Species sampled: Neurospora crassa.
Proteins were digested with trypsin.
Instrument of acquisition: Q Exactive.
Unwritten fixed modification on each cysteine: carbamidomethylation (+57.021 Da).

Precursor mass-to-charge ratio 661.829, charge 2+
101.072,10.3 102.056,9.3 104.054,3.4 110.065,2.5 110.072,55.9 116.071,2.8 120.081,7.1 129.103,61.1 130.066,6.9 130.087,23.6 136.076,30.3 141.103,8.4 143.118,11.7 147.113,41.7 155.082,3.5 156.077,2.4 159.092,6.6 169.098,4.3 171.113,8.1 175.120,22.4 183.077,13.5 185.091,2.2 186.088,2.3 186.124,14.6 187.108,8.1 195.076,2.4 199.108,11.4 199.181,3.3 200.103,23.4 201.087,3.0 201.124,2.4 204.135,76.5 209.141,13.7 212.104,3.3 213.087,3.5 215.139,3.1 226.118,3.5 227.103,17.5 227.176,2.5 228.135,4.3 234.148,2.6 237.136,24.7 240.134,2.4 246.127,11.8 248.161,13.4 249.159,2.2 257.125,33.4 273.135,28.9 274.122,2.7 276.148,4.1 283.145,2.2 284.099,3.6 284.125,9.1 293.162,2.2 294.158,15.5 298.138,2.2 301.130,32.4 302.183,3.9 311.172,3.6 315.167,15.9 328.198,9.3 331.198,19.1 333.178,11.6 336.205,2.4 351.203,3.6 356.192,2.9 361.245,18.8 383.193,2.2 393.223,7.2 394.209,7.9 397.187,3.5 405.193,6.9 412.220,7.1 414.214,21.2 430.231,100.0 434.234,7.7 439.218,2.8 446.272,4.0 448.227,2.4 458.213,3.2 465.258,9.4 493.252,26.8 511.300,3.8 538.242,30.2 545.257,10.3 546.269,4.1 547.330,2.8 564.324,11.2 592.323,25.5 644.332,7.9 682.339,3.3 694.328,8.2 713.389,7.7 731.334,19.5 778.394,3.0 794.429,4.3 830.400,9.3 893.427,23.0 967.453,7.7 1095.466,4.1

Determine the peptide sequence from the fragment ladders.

The precursor's neutral mass is 1321.643 Da, given m/z 661.829 and charge 2+.

y series, C-terminal end first, starting from the mass of water plus a proton (19.018):
y1 147.113: +128.095 = K
y2 204.135: +57.022 = G
y3 333.178: +129.043 = E
y4 430.231: +97.053 = P
y5 545.257: +115.026 = D
y6 731.334: +186.077 = W
y7 830.400: +99.066 = V
y8 967.453: +137.053 = H
Whole peptide (MH+) minus the last y ion: 355.20 = a gap that this step does not resolve

From a start of one proton (1.007), the b ions read from the N-terminal end:
b2 200.103: +199.096 = a gap consistent with A + Q
b3 257.125: +57.022 = G
b4 356.192: +99.067 = V
b5 493.252: +137.060 = H
b6 592.323: +99.071 = V
b7 778.394: +186.071 = W
b8 893.427: +115.033 = D

Sequence with mass gaps: (199.096 Da)GVHVWDPEGK.

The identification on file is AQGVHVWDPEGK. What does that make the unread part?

- AQ: calculated 199.096, observed 199.096
Calculated mass 1321.641 Da; observed 1321.643 Da.

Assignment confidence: very strong
Ion assignments:
101.072 Q immonium
102.056 E immonium
110.072 H immonium
129.103 y1-H2O
130.087 y1-NH3
147.113 y1
159.092 W immonium
183.077 b2-NH3
185.091 internal-DP-CO
186.088 internal-QG
186.124 y2-H2O
187.108 y2-NH3
199.108 internal-PE-CO
200.103 b2
204.135 y2
209.141 internal-VH-CO
213.087 internal-DP
227.103 internal-PE
237.136 internal-VH
257.125 b3
284.125 internal-PEG
294.158 internal-GVH
315.167 y3-H2O
328.198 a4
333.178 y3
336.205 internal-VHV
356.192 b4
393.223 internal-GVHV
412.220 y4-H2O
430.231 y4
465.258 a5
493.252 b5
538.242 internal-HVWD
545.257 y5
564.324 a6
592.323 b6
731.334 y6
778.394 b7
830.400 y7
893.427 b8
967.453 y8